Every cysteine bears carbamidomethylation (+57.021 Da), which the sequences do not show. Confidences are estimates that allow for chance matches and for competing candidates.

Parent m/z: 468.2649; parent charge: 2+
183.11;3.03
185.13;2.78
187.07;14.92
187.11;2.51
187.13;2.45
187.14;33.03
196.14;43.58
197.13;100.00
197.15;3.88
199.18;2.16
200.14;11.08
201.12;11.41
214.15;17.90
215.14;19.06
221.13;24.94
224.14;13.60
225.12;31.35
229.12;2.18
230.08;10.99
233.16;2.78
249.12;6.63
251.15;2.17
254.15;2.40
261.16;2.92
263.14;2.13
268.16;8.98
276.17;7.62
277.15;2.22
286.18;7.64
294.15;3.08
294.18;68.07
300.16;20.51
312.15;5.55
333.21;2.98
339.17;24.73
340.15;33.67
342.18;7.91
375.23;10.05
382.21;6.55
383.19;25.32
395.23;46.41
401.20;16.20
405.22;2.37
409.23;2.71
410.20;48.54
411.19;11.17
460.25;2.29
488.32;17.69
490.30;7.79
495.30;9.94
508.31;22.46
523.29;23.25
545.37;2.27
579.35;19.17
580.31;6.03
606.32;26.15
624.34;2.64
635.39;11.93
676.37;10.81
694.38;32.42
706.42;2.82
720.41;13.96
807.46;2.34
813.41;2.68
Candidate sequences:
* QLDALTFK (99%)
Modifications: none | Calculated mass: 934.5124 Da | Precursor mass error: +3.1 ppm | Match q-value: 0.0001 | Protein: Dynein heavy chain, cytoplasmic (LMXM_25_0980, E9AXH6) | Location: 1193-1200 | Neutral mass: 934.515 Da | Residues whose order the peaks leave open: F7-K8
Peak labels:
185.13 int. AL
187.07 int. DA
187.14 int. LT-CO
197.13 int. LT-H2O
201.12 int. LD-CO
214.15 a2
215.14 int. LT
221.13 int. TF-CO
224.14 b2-H2O
225.12 b2-NH3
229.12 int. LD
249.12 int. TF
268.16 int. ALT-H2O
276.17 y2-H2O
277.15 y2-NH3
286.18 int. ALT
294.18 y2
300.16 int. LDA
339.17 b3-H2O
340.15 b3-NH3
395.23 y3
401.20 int. DALT
410.20 b4-H2O
411.19 b4-NH3
490.30 y4-H2O
508.31 y4
523.29 b5-H2O
579.35 y5
624.34 b6-H2O
676.37 y6-H2O
694.38 y6
807.46 y7

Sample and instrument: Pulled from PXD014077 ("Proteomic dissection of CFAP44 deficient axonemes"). The sample is from Leishmania mexicana MHOM/GT/2001/U1103. The sample: strain: MHOM/GT/2001/U1103 Cas9 T7; material: flagellar skeletons (axonemes) of promastigotes; genotype: parental (Cas9 T7); extract: detergent- and salt-insoluble flagellar skeleton fraction. Peptides were produced with trypsin as the protease. Instrument and fragmentation method: Q Exactive, HCD.